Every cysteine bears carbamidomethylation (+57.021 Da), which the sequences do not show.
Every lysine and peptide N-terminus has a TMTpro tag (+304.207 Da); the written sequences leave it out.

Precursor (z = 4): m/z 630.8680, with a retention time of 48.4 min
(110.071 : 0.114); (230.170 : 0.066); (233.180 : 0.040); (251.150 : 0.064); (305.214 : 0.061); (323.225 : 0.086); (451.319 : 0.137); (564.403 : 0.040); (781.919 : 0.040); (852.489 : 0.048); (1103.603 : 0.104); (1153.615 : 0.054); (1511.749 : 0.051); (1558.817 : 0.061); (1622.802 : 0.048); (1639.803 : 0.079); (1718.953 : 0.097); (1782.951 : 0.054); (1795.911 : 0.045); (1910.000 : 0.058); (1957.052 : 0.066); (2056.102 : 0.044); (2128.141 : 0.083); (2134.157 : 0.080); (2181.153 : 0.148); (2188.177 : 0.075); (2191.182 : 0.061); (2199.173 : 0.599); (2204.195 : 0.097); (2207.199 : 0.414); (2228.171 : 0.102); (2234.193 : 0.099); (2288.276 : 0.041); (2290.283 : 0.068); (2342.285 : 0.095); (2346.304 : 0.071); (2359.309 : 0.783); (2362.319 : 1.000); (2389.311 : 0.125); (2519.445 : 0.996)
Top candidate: YLRDEGVKEEELK 90%
Calculated mass: 2519.4417 Da
Mass error: +0.5 ppm
Intensity explained: 6%
Bonds covered: 3 of 12
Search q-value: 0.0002
Residues whose order the peaks leave open: Y1-D4, E5-E11
Assigned peaks: 451.32: y1 | 564.40: y2 | 852.49: b4 | 1957.05: b11 | 305.21: whole tag

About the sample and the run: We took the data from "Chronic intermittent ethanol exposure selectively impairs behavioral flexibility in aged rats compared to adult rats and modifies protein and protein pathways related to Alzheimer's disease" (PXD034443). The biological material was derived from Rattus norvegicus. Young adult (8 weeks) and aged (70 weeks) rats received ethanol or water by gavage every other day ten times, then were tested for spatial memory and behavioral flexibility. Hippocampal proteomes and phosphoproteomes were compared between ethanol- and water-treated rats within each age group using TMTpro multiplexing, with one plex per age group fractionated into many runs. Digestion of the proteins employed trypsin. Instrument: Q Exactive HF.